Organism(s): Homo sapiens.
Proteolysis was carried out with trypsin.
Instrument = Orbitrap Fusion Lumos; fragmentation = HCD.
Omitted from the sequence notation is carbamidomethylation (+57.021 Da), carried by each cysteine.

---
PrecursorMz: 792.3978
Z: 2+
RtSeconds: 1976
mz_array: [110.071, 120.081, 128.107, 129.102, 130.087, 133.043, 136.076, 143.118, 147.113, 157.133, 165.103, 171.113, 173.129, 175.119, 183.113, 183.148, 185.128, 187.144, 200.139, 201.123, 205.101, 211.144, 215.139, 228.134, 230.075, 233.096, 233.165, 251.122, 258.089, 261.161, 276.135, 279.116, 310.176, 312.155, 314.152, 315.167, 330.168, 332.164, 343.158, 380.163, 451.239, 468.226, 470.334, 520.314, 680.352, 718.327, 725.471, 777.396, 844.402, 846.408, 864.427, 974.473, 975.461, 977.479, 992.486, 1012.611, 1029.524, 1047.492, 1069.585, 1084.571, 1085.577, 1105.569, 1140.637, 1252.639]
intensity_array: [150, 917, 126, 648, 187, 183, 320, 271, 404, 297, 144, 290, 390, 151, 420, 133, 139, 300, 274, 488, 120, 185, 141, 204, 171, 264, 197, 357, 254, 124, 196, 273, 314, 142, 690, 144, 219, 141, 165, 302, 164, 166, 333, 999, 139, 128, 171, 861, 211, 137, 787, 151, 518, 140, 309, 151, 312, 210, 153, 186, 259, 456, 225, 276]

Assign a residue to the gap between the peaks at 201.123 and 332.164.
Observed 131.041, residue mass 131.040, matched to methionine (M).

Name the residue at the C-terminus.
K, that is, lysine.

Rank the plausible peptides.
- VTMFLQSPCPLYK (0.99)

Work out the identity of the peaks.
- 120.081: imm(F)
- 129.102: y1-H2O
- 130.087: y1-NH3
- 133.043: imm(C(cam))
- 136.076: imm(Y)
- 147.113: y1
- 173.129: a2
- 183.113: b2-H2O
- 183.148: internal PL-CO
- 201.123: b2
- 205.101: internal TM-CO
- 211.144: internal PL
- 233.096: internal TM
- 233.165: internal FL-CO
- 251.122: internal MF-CO
- 258.089: internal PC
- 261.161: internal FL
- 279.116: internal MF
- 310.176: y2
- 314.152: b3-H2O
- 332.164: b3
- 380.163: internal TMF
- 468.226: internal PCPL
- 520.314: y4
- 777.396: y6
- 864.427: y7
- 974.473: y8-H2O
- 975.461: y8-NH3
- 992.486: y8
- 1105.569: y9
- 1252.639: y10

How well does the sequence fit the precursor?
Error in ppm: -4.9 (calculated m/z 792.4017).

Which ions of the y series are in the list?
y1, y2, y4, y6, y7, y8, y9 and y10.

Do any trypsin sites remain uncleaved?
Count: 0.